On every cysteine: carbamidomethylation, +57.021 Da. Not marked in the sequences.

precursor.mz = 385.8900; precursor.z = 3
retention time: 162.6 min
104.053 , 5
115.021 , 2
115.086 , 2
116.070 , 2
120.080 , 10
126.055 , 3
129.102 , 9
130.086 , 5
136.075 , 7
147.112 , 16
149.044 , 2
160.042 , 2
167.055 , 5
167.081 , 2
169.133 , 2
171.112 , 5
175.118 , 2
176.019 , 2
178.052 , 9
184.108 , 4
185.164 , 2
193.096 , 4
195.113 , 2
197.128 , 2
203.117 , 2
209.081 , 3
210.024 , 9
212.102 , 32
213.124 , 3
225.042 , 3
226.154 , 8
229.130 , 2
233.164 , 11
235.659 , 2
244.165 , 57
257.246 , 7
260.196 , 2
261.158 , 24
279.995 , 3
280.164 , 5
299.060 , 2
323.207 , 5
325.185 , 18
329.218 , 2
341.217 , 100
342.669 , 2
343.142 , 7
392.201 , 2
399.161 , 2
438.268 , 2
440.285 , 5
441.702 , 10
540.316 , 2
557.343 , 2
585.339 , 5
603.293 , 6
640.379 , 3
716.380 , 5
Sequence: LFMPNLVPPK (0.99)
Calculated monoisotopic mass: 1154.6522 Da | Mass error: -3.5 ppm | Share of listed intensity explained: 74% | Bond coverage: 7 of 9 | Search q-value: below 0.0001 | Protein: Troponin T, cardiac muscle (Tnnt2, P50752) | Organism: Mus musculus
Fragment matches:
  341.217 y3
  244.165 y2
  212.102 internal PN
  261.158 b2
  325.185 internal PNL
  147.112 y1
  233.164 a2
  120.080 imm(F)
  129.102 y1-H2O
  226.154 y2-H2O
  343.142 internal MPN
  603.293 b5
  716.380 b6
  440.285 y4
  104.053 imm(M)
  130.086 y1-NH3
  171.112 y3++
  323.207 y3-H2O
  184.108 internal PN-CO
  195.113 internal PP
  169.133 internal VP-CO
  392.201 b3
  197.128 internal VP

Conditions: Species listed for the study: Homo sapiens and Mus musculus. Experimental condition: material: heart; time: adult (90 days); extract: mitochondria-enriched protein extract. Digestion was done with trypsin. Tandem mass spectra were obtained on Q Exactive.